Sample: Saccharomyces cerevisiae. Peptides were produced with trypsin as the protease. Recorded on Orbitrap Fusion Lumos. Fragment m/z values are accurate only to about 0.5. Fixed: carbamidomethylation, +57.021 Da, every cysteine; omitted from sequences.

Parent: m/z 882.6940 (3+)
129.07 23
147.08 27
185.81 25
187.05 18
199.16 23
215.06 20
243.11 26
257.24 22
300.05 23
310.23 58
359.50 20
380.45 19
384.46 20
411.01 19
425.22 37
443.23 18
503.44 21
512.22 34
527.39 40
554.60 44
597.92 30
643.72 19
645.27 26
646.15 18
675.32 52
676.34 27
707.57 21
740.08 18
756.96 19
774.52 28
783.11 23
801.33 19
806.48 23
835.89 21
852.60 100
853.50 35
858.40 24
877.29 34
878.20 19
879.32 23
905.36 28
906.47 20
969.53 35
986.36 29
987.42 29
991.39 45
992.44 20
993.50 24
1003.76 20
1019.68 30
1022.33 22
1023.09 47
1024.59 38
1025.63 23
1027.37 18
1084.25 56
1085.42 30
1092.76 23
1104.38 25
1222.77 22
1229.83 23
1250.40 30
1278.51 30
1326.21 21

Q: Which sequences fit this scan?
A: DKDS[Phospho]AADADDLESELNAMYSDYK
Probability: 98%
Close rivals: none found

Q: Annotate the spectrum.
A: y2 (310.23) | b10 (1084.25) | y5 (675.32) | y8 (991.39) | y3 (425.22) | y7 (877.29) | y4 (512.22) | b10 M+1 (1085.42) | b22(2+) (1250.40) | b10-98 or b18(2+) (986.36) | y5 M+1 (676.34) | y1 (147.08) | y9 (1104.38) | y1-18 (129.07) | b7 (783.11) | b13(2+) (707.57) | y8 M+1 (992.44) | b4-98(2+) (215.06) | y7 M+1 (878.20)

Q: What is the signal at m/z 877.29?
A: m/z 877.29 corresponds to y7, i.e. the last 7 residues (AMYSDYK), charge 1+.

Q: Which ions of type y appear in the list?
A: y1, y2, y3, y4, y5, y7, y8 and y9.

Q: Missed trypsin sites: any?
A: The count is 1, after K2.

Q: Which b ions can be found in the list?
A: b7, b10, b13 and b22.